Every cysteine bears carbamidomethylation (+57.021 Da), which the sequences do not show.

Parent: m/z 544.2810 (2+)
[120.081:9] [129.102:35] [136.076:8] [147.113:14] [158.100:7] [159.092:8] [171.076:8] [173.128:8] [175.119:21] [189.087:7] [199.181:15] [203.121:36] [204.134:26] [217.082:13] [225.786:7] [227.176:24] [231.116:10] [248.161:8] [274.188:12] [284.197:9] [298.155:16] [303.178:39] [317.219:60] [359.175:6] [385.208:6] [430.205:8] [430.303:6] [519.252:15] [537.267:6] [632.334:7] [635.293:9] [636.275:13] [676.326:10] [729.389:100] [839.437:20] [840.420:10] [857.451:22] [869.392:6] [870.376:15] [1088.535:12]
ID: MVQPITDQR
Est. probability: 0.99
Other candidates: none in contention
Molecular formula: C45H78N14O15S; Calculated monoisotopic mass: 1086.5492 Da; Matched intensity: 46%; Backbone bonds with an ion: 6 of 8; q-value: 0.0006; Protein: Glutamine rich 2 (Qrich2, A0A140LIY9); Protein positions: 1290-1298; Organism: Mus musculus; Precursor neutral mass: 1086.547 Da
Ions assigned:
y(1)	175.119
y(2)	303.178
y(4)	519.252
y(5)	632.334
y(6)	729.389
y(7)	857.451
b(2)	231.116
b(3)	359.175
y(7)-H2O	839.437
y(7)-NH3	840.420
a(2)	203.121
int TD-CO	189.087
int TD	217.082

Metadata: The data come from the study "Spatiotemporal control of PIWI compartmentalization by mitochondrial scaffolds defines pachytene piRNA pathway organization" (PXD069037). Sample origin: Mus musculus. Experimental condition: material: testis; genotype: wild type; time: adult; extract: immunoprecipitate. The proteins underwent trypsin digestion. Acquisition instrument: Q Exactive. The software merged each recognised isotope cluster into one peak at charge 1.